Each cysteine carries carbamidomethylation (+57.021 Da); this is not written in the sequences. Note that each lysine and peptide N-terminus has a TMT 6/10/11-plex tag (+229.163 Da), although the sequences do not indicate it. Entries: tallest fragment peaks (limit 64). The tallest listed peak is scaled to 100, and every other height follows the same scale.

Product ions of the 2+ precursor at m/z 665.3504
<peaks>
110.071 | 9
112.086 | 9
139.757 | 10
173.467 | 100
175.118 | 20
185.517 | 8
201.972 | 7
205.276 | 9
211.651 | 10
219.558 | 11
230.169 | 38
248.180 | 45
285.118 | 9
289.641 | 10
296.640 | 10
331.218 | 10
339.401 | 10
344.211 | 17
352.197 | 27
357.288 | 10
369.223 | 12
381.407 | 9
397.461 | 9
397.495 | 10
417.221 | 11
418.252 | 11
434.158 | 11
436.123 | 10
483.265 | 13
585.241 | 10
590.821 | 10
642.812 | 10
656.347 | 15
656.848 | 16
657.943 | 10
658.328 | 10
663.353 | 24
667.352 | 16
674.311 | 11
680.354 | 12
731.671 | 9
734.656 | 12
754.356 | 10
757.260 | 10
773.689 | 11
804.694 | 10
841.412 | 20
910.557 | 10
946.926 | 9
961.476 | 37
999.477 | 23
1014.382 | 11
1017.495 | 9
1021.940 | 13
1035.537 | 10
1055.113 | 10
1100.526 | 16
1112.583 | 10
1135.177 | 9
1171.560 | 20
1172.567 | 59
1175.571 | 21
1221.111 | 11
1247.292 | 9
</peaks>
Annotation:
112.086: imm. R-NH3
175.118: y1+
230.169: intact tag
331.218: b1+
352.197: y3-NH3+
369.223: y3+
418.252: b2+
656.347: precursor-H2O++
656.848: precursor-NH3++
663.353: b5+
667.352: y7+
841.412: y9+
961.476: b9+
999.477: y11+
Proposed peptide: TSASSPGGSPPR
Probability: 0.99
Formula: C52[13C]4H93N16[15N]O20
Theoretical neutral mass: 1328.6887 Da
Precursor error: -1.9 ppm
Intensity explained: 28%
Taxon: Chaetomium thermophilum
Neutral mass: 1328.686 Da

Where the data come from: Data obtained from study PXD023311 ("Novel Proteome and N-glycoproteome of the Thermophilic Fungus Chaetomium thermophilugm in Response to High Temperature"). Taxon: Thermochaetoides thermophila. Experimental condition: strain: CGMCC 3.17990; material: mycelium; medium: CCM medium; time: 3 days growth; temperature: 30, 50 and 55 °C mixed in one TMT set; fraction: 3. Digest: trypsin. Mass spectrometer Q Exactive Plus, fragmentation HCD.